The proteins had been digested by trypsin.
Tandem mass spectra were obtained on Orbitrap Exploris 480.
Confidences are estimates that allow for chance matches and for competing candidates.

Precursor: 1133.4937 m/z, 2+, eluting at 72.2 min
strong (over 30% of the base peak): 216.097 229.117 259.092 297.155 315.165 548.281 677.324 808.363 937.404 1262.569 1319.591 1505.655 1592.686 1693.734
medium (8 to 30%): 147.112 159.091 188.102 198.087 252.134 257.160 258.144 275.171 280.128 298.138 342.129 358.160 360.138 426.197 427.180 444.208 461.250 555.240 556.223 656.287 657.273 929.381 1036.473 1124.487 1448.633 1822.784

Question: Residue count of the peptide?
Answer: Number of residues: 20.

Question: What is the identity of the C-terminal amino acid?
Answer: Residue: lysine (K).

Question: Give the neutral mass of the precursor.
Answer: The calculation (m/z − 1.00728) × 2 returns 2264.973 Da.

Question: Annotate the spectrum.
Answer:
* 147.112 = y1+ +K
* 275.171 = y2+ +Q
* 461.250 = y3+ +W
* 548.281 = y4+ +S
* 677.324 = y5+ +E
* 808.363 = y6+ +M
* 937.404 = y7+ +E
* 1036.473 = y8+ +V
* 1262.569 = y10+ +PE
* 1319.591 = y11+ +G
* 1448.633 = y12+ +E
* 1505.655 = y13+ +G
* 1592.686 = y14+ +S
* 1693.734 = y15+ +T
* 1822.784 = y16+ +E
* 216.097 = b2+ +QS
* 315.165 = b3+ +V
* 444.208 = b4+ +E
* 257.160 = y2-H2O+
* 258.144 = y2-NH3+
* 198.087 = b2-H2O+
* 297.155 = b3-H2O+
* 298.138 = b3-NH3+
* 426.197 = b4-H2O+
* 427.180 = b4-NH3+
* 555.240 = b5-H2O+
* 556.223 = b5-NH3+
* 656.287 = b6-H2O+
* 657.273 = b6-NH3+
* 929.381 = b9-H2O+
* 188.102 = a2+
* 1124.487 = parent-H2O++
* 229.117 = int(VE)
* 259.092 = int(EE)
* 342.129 = int(EET-H2O)
* 358.160 = int(VEE)
* 360.138 = int(EET)
* 159.091 = imm(W)

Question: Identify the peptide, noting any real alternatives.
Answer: QSVEETSGEGPEVEMESWQK
Confidence in the match: 99%
Alternatives: none

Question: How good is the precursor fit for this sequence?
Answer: With a calculated m/z of 1133.4944, the error comes to -0.7 ppm.